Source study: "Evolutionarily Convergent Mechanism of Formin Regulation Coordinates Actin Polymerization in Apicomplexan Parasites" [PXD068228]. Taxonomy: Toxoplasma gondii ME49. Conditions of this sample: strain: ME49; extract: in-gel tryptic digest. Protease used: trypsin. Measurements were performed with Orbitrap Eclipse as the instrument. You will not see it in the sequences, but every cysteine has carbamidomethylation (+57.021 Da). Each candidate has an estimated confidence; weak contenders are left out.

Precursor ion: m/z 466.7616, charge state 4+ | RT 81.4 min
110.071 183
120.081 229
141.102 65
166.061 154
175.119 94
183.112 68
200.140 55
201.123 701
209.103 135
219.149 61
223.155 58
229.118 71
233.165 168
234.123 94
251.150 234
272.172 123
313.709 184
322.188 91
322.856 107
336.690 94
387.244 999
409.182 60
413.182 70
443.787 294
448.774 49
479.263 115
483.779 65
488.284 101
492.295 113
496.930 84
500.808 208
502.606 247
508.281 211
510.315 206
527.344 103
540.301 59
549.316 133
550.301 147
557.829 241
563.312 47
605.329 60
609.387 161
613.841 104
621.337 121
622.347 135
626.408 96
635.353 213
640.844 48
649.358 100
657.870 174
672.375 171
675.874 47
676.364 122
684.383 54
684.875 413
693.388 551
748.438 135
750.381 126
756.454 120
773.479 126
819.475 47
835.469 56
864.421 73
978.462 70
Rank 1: DLIHAAENNIFVVRPR, confident
Calculated mass: 1863.0115 Da; Bonds covered: 13 of 15; Organism: Toxoplasma gondii; Precursor neutral mass: 1863.017 Da; Residues the ladder does not order: D1-L2, V13-R14
Fragment annotation: 110.071 (imm(H)), 120.081 (imm(F)), 175.119 (y1), 201.123 (a2), 209.103 (HA internal), 223.155 (IH-CO internal), 229.118 (b2), 251.150 (IH internal), 272.172 (y2), 313.709 (y5++), 322.188 (IHA internal), 387.244 (y6++), 409.182 (HAAE internal), 443.787 (y7++), 479.263 (b4), 492.295 (y8-NH3++), 500.808 (y8++), 508.281 (y13+++), 510.315 (y4-NH3), 527.344 (y4), 549.316 (y9-NH3++), 550.301 (b5), 557.829 (y9++), 609.387 (y5-NH3), 613.841 (y10-NH3++), 621.337 (b6), 622.347 (y10++), 626.408 (y5), 649.358 (y11-NH3++), 657.870 (y11++), 684.383 (y12-H2O++), 684.875 (y12-NH3++), 693.388 (y12++), 750.381 (b7), 756.454 (y6-NH3), 773.479 (y6), 864.421 (b8), 978.462 (b9)